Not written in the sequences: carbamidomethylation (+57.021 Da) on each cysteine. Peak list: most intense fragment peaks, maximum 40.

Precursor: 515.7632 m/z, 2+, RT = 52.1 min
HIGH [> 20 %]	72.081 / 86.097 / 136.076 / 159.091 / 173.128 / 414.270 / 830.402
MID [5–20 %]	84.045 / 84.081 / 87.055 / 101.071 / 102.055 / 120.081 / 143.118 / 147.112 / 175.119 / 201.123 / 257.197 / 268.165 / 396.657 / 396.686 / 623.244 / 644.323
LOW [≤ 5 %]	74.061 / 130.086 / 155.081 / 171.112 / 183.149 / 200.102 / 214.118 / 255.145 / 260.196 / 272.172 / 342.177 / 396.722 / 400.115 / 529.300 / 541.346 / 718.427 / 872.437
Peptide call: SLWDDPGIK [99%]
Elemental formula: C47H71N11O15; Theoretical neutral mass: 1029.5131 Da; Precursor error: -1.2 ppm; Share of listed intensity explained: 65%; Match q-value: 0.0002; Source protein: Guanine nucleotide-binding protein subunit alpha (G4V734); Taxon: Schistosoma mansoni; Measured neutral mass: 1029.512 Da; Stretches of unproven order: S1-L2, P6-G7
Assigned peaks: 147.112 y1+, 260.196 y2+, 414.270 y4+, 529.300 y5+, 644.323 y6+, 830.402 y7+, 201.123 b2+, 130.086 y1-NH3+, 173.128 a2+, 143.118 internal GI-CO, 155.081 internal PG, 171.112 internal GI, 268.165 internal PGI, 84.081 imm(K-NH3), 86.097 imm(L/I), 159.091 imm(W)

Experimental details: Species: Schistosoma mansoni. Sample conditions: material: esophageal fragment of adult worm; time: adult, 45 days after mouse infection. Proteins were proteolysed with trypsin. Instrument for these spectra: Q Exactive HF.